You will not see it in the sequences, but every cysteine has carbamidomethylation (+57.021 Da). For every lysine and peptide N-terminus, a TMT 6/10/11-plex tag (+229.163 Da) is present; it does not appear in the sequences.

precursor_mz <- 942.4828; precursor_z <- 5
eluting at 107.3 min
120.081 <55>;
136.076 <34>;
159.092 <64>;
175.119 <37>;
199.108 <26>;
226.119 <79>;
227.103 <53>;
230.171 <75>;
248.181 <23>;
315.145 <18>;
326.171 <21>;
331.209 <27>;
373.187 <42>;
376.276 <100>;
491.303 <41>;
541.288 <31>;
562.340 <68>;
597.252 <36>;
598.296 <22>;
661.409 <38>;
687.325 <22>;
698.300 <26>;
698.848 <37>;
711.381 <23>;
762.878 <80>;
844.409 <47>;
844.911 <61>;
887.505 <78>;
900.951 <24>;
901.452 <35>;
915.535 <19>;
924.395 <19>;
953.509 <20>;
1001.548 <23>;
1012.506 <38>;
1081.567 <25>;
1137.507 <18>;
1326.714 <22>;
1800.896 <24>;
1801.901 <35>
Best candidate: ACHILEQWEQYLPQFWQVVPPSEADTPEVNPEVADK [0.90]
Mass error: +8.8 ppm; Intensity explained: 91%; Backbone bonds with an ion: 16 of 35; Measured neutral mass: 4707.378 Da
Fragment ions:
mz,ion
376.276,y1
491.303,y2
562.340,y3
661.409,y4
331.209,y4 2+
887.505,y6
1001.548,y7
1326.714,y10
1012.506,y17 2+
598.296,b3
711.381,b4
953.509,b6
1081.567,b7
541.288,b7 2+
698.848,b9 2+
762.878,b10 2+
844.409,b11 2+
1800.896,b12
900.951,b12 2+
199.108,internal-TP
226.119,internal-PQ
227.103,internal-PE
315.145,internal-QW
326.171,internal-PEV
373.187,internal-PQF
597.252,internal-PPSEAD
687.325,internal-PQFWQ
120.081,imm. F
136.076,imm. Y
159.092,imm. W
230.171,intact tag
844.911,b11 2+ 13C
901.452,b12 2+ 13C
1801.901,b12 13C

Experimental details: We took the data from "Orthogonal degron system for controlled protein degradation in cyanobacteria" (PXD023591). Species: Synechococcus elongatus PCC 7942 = FACHB-805. Sample details: strain: PCC 7942; method: TMT labelling, nanoLC-MS/MS Q Exactive HF-X, HCD DDA; mixed conditions: uninduced, 2 h induced, 4 h induced degron system (3 replicates each). The digest was prepared with trypsin.